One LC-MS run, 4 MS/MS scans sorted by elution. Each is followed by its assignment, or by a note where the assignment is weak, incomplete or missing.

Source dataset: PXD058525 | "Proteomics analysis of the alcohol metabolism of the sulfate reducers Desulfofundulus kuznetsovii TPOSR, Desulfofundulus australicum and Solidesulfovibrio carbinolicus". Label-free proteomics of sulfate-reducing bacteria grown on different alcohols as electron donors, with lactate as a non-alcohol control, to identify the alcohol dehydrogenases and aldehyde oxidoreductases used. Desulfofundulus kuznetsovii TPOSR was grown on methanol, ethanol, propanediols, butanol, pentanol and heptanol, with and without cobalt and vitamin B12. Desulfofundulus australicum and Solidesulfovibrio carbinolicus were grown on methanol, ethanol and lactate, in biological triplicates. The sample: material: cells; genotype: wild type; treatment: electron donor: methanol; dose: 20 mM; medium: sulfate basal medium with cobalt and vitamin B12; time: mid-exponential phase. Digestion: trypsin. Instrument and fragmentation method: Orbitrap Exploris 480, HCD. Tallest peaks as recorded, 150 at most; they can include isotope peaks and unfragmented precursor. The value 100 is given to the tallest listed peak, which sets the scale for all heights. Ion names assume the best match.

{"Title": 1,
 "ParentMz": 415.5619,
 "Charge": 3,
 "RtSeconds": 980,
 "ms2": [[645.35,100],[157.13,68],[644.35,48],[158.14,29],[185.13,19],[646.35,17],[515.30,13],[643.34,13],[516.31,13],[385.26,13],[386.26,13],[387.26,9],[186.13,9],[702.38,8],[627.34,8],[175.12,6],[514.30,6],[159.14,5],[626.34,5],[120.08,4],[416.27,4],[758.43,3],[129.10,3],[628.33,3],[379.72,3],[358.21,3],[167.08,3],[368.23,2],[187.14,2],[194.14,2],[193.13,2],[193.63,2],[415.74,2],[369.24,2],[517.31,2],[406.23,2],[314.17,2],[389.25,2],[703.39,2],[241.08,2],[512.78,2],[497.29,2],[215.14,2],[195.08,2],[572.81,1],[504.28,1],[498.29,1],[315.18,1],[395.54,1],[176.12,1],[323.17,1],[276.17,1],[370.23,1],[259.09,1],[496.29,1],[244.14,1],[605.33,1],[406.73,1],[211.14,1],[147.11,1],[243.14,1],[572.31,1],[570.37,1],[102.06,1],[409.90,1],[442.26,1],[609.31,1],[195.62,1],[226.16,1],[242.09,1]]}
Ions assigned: no ion series assigned
Putative peptide: unknown

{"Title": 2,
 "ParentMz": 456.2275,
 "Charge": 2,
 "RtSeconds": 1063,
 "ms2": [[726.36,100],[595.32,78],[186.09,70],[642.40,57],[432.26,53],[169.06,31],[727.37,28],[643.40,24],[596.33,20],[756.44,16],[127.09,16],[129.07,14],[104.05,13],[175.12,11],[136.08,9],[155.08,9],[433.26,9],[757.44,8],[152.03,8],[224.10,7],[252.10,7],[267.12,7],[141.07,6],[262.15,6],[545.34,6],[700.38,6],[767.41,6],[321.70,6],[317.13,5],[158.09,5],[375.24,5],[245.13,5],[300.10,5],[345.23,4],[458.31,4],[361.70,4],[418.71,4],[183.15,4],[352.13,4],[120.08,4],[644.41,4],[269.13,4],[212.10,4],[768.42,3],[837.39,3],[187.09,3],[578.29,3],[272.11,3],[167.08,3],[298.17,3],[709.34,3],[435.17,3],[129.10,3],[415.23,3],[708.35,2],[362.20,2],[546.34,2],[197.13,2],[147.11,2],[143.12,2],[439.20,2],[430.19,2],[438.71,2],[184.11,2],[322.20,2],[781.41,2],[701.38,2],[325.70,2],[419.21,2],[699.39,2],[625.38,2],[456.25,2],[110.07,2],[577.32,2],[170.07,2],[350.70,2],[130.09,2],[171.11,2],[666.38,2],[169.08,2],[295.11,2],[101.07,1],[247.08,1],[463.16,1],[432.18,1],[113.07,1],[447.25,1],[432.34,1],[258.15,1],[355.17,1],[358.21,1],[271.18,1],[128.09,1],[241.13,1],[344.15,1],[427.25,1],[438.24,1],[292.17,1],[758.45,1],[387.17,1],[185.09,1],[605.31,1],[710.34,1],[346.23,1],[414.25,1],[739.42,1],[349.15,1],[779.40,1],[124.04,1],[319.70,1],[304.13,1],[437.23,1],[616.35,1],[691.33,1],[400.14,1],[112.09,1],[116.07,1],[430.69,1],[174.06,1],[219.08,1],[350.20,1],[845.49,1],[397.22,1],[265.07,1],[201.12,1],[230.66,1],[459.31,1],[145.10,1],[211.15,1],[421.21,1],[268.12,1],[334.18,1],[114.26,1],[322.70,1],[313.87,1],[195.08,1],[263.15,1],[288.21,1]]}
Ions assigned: no ion series assigned
Putative peptide: none found
Several fragments fit a peptide of similar m/z: GPNPSLGLR/2 at m/z 455.76, with b2 155.08, y1 175.12, b3 269.13, y3 345.23, y4 458.31, y5 545.34, y6 642.40, y7 756.44

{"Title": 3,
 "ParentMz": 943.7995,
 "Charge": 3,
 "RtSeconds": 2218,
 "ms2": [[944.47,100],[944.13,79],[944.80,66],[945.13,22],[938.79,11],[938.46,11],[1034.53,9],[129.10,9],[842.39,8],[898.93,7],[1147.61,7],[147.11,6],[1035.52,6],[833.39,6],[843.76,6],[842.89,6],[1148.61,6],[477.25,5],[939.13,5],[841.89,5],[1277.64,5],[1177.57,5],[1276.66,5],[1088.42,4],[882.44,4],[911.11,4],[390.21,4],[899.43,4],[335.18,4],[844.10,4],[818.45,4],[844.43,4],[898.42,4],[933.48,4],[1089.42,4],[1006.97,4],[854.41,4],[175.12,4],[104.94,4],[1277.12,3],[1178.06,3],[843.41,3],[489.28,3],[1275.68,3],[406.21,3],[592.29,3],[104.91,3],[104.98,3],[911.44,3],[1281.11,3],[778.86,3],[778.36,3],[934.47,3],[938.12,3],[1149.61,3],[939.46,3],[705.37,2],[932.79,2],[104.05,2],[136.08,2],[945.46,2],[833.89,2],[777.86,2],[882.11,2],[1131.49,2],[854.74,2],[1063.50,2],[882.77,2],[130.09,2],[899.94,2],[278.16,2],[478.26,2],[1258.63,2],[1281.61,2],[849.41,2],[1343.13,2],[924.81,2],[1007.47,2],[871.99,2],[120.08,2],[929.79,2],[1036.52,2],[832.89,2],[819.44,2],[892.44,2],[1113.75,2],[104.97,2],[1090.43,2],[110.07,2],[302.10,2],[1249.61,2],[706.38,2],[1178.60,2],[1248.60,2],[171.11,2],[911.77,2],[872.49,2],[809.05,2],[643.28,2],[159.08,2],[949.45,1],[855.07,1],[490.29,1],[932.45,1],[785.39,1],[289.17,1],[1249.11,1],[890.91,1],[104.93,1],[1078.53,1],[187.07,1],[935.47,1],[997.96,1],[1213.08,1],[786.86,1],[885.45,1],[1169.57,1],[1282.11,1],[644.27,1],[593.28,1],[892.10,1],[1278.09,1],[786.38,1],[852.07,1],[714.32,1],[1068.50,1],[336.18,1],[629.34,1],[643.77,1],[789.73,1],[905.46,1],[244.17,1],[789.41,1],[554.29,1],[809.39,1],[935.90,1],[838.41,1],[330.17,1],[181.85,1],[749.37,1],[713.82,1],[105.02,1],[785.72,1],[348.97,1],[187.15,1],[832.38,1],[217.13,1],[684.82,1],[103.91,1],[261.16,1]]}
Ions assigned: no ion series assigned
Putative peptide: not identified

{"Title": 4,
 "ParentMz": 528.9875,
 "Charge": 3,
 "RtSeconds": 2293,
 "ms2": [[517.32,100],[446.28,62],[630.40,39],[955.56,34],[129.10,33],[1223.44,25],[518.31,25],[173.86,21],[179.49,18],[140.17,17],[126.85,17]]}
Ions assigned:
| m/z | ion |
|---|---|
| 446.28 | y4 |
| 517.32 | y5 |
| 630.40 | y6 |
| 955.56 | b9 |
Putative peptide: IKTIAELGEIAASLR
Posterior probability: 0.60